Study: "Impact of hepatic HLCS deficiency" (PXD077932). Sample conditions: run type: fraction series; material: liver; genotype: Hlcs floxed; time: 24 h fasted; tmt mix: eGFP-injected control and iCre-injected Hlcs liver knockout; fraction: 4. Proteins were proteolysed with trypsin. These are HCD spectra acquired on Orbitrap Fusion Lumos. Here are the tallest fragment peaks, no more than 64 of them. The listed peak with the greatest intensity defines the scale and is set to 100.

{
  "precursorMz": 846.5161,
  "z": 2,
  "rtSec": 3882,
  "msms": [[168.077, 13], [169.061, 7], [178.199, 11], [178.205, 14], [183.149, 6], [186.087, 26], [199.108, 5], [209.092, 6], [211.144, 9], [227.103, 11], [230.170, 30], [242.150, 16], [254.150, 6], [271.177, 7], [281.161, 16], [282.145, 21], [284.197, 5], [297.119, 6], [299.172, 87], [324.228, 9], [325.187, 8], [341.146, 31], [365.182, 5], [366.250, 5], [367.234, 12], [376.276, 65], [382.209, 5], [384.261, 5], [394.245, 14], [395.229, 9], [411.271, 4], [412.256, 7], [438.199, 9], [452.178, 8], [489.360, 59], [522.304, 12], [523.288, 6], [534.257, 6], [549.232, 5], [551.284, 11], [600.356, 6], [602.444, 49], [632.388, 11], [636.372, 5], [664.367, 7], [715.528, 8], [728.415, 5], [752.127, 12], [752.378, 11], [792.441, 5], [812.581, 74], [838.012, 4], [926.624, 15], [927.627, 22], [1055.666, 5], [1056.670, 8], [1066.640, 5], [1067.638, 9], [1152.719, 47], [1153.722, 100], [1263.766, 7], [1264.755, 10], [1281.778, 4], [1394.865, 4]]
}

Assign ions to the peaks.
376.276 [y1 +K(+229.16)], 489.360 [y2 +L], 602.444 [y3 +L], 715.528 [y4 +L], 812.581 [y5 +P], 926.624 [y6 +N], 1055.666 [y7 +E], 1152.719 [y8 +P], 186.087 [b2 +QG], 299.172 [b3 +L], 412.256 [b4 +L], 168.077 [b2-H2O], 169.061 [b2-NH3], 281.161 [b3-H2O], 282.145 [b3-NH3], 394.245 [b4-H2O], 395.229 [b4-NH3], 522.304 [b5-H2O], 523.288 [b5-NH3], 271.177 [a3], 384.261 [a4], 183.149 [internal-PL-CO], 199.108 [internal-PE-CO], 209.092 [internal-PE-H2O], 211.144 [internal-PL], 227.103 [internal-PE], 242.150 [internal-LQ], 284.197 [internal-GLL], 324.228 [internal-PLL], 325.187 [internal-NPL], 341.146 [internal-PEN], 438.199 [internal-PENP], 551.284 [internal-PENPL], 664.367 [internal-PENPLL], 230.170 [cleaved tag]

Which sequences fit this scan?
QGLLQPENPLLLK(+229.16) (0.99)

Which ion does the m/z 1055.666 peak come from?
The peak at m/z 1055.666 belongs to y7, i.e. the last 7 residues (ENPLLLK), charge 1+.